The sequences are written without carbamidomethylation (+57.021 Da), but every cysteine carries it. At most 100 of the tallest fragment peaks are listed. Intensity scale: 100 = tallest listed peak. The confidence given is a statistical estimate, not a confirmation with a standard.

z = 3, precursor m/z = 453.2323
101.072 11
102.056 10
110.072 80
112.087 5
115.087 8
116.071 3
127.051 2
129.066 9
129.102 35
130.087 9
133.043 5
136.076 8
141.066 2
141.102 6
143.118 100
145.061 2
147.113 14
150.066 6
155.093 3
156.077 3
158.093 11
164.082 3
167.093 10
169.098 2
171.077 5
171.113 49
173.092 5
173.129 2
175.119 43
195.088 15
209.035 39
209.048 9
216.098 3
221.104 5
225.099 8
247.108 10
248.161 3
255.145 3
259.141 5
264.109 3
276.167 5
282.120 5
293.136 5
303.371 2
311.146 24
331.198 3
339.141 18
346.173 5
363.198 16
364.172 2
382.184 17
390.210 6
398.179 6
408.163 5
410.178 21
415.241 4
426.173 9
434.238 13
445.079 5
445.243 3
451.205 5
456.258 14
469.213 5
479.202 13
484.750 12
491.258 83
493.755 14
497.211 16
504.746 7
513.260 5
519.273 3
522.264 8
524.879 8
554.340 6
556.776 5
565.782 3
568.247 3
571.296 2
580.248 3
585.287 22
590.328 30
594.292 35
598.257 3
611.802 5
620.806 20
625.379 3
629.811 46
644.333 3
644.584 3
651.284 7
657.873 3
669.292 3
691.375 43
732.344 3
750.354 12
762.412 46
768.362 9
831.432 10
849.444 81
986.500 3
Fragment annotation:
- y1 +R, 175.119
- y2 +T, 276.167
- y3 +S, 363.198
- y4 +A, 434.238
- y5 +G, 491.258
- y6 +V, 590.328
- y7 +T, 691.375
- y8 +A, 762.412
- y9 +S, 849.444
- y10 +H, 986.500
- y10++, 493.755
- y11++ +G, 522.264
- y12++ +S, 565.782
- y13++ +G, 594.292
- y14++ +A, 629.811
- b2 +VA, 171.113
- b9, 768.362
- y1-NH3, 158.093
- y2-NH3, 259.141
- y3-NH3, 346.173
- y9-H2O, 831.432
- y10-H2O++, 484.750
- y11-H2O++, 513.260
- y12-H2O++, 556.776
- y13-H2O++, 585.287
- y14-H2O++, 620.806
- b9-H2O, 750.354
- a2, 143.118
- internal AG-CO, 101.072
- internal GS-H2O, 127.051
- internal AG, 129.066
- internal GS, 145.061
- internal GH-CO, 167.093
- internal AT, 173.092
- internal GH, 195.088
- internal AGS, 216.098
- internal HS, 225.099
- internal SGH-H2O, 264.109
- internal SGH, 282.120
- internal GSGH, 339.141
- imm. H, 110.072
- imm. R-NH3, 112.087
Interpretation: VAGSGHSATVGASTR
Chance of being right: 99%
Formula: C54H92N20O21 | Calculated monoisotopic mass: 1356.6746 Da | Precursor mass error: +0.4 ppm | Share of listed intensity explained: 68% | Bonds covered: 14 of 14 | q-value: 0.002 | Organism: Macrostomum lignano | Peptide ends: one end was not made by the enzyme | Stretches of unproven order: none

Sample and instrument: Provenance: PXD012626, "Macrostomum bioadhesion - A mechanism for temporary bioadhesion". The sample derives from Macrostomum lignano. Recorded for this sample: strain: DV1; material: tail tissue; extract: deglycosylated. The protein sample was treated with trypsin for digestion. Spectra were acquired by HCD fragmentation; the instrument was Q Exactive.